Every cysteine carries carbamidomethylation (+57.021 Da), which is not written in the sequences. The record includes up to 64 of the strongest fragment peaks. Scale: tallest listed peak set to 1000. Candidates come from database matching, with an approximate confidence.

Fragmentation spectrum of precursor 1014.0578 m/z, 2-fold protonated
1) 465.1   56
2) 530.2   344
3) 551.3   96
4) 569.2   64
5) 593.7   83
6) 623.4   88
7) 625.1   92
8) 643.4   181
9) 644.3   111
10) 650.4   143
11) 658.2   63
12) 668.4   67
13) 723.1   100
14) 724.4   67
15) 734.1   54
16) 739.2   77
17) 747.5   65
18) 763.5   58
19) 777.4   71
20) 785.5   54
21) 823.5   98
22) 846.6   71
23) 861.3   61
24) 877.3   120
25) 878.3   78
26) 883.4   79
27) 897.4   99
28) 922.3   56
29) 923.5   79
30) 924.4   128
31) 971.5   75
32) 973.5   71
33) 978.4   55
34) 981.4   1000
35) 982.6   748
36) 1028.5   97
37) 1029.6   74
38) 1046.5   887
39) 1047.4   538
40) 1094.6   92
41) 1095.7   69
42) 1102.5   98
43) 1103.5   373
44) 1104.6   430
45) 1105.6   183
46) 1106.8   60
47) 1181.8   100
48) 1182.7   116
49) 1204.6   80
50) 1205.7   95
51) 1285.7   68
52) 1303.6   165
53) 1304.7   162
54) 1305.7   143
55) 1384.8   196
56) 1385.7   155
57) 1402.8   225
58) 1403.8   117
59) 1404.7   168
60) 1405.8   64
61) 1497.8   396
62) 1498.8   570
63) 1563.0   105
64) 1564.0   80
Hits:
1. VAPSQLSYSLPQIIPVVSE [0.90]
Mods: none; Intensity explained: 46%; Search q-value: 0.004; Protein: Elongation factor 3 (tef3, O94489); Taxon: Schizosaccharomyces pombe; Observed mass: 2026.101 Da; Order taken from the database: V1-Y8, P11-I13, P15-E19
Fragment matches: 465.1 is b5-H2O, 530.2 is y5, 643.4 is y6, 846.6 is b8, 981.4 is y9, 982.6 is y9 13C, 1028.5 is b10-H2O, 1046.5 is b10, 1047.4 is b10 13C, 1094.6 is y10, 1095.7 is y10 13C, 1181.8 is y11, 1384.8 is b13, 1385.7 is b13 13C, 1497.8 is b14

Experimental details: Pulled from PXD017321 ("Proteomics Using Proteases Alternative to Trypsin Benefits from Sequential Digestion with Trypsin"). The analysed material came from Schizosaccharomyces pombe OY26. The study compares proteases alternative to trypsin (elastase, AspN, GluC, chymotrypsin, proteinase K), alone or in sequential digestion with trypsin, for protein identification and sequence coverage in fission yeast whole cell lysates. The runs deposited here are replicate digests of one lysate with AspN or GluC. The sample: strain: oy26; material: whole cell lysate; extract: in-gel digest with GluC. Proteins were proteolysed with Glu-C. Fragmentation: CID; instrument: LTQ Orbitrap Elite. Low-resolution MS/MS; allow 0.5 m/z on fragment masses.